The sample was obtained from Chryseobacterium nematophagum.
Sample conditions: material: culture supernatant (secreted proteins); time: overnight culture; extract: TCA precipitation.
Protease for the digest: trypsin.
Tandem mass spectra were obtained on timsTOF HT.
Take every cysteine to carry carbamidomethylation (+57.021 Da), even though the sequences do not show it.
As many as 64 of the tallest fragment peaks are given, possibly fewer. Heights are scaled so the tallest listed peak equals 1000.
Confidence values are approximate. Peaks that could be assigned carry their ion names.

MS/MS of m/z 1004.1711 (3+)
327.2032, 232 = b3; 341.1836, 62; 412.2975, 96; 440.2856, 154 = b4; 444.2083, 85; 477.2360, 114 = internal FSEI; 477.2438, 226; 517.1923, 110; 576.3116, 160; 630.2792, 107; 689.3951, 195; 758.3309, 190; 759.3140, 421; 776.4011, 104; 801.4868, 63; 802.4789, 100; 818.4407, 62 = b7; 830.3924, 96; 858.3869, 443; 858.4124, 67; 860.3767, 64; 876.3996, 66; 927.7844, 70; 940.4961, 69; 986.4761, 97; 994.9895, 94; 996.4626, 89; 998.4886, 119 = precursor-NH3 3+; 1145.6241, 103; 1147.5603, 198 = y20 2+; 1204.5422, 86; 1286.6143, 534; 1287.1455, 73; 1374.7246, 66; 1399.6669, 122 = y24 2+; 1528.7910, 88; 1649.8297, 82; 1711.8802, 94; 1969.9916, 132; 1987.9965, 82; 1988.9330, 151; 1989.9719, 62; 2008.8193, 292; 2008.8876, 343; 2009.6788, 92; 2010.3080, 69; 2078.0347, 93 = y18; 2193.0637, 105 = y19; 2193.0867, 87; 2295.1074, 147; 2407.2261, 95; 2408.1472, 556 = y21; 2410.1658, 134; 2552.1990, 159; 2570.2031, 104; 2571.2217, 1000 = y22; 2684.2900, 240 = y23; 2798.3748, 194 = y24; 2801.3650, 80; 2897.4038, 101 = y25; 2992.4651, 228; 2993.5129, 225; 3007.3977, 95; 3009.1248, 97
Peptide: LVNIYNTDFSEIDRVTTENAHNIFGK (0.90)
Elemental formula: C133H204N36O44
Matched intensity: 32%
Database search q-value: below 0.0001
From protein: TatD family deoxyribonuclease (D1632_14710, A0A3M7L7U0)
Position in protein: 229-254
Neutral mass: 3009.491 Da
Stretches of unproven order: F9-K26
Further peaks fit a co-eluting peptide: DAGLSTSDIDEVILVGGSTR [z=2] - 444.2083 (b5); 477.2438 (y5); 576.3116 (y6); 689.3951 (y7); 802.4789 (y8); 1145.6241 (y11)